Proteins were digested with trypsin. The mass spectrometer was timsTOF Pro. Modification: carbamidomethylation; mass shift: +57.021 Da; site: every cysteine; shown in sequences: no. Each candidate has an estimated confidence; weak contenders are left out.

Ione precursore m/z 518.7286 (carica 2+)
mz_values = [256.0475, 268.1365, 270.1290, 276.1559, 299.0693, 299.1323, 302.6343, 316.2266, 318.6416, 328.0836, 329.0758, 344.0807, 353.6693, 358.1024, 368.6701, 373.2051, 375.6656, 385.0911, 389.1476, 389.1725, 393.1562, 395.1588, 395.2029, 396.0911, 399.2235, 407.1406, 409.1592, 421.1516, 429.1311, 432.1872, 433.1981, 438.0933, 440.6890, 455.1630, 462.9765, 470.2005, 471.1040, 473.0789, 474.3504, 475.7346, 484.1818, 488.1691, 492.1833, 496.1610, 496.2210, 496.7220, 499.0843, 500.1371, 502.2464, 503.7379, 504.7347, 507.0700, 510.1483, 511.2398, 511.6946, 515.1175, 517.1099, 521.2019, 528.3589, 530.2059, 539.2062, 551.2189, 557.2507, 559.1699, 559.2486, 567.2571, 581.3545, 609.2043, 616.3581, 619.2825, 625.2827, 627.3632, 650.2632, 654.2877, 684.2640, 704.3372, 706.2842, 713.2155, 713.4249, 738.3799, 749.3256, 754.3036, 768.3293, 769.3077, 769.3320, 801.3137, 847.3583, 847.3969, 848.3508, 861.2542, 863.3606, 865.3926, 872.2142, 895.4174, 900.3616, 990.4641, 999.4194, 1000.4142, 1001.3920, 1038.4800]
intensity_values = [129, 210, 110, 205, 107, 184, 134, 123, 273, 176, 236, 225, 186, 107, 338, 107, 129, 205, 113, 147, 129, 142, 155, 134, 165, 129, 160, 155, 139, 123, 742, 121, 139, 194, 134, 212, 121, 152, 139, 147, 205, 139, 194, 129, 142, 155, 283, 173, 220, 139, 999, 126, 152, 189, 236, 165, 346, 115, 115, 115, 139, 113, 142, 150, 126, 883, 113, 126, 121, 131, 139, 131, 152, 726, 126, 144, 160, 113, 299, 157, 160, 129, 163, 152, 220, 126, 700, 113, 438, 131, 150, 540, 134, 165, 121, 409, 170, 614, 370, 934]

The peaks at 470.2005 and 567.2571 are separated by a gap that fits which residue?
The distance between the peaks is 97.0566, which fits the residue mass of proline (P), 97.0528.

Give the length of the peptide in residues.
A total of 9 residues.

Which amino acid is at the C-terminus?
It is lysine (K).

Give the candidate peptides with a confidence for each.
* GNPNSPYCK, 0.98

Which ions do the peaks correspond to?
318.6416 -> y5-H2O++; 375.6656 -> y6-H2O++; 433.1981 -> y7++; 470.2005 -> b5; 567.2571 -> b6; 654.2877 -> y5; 768.3293 -> y6; 848.3508 -> y7-NH3; 865.3926 -> y7

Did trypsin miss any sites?
No.

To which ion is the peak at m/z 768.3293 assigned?
m/z 768.3293 corresponds to y6, i.e. the last 6 residues (NSPYCK), charge 1+.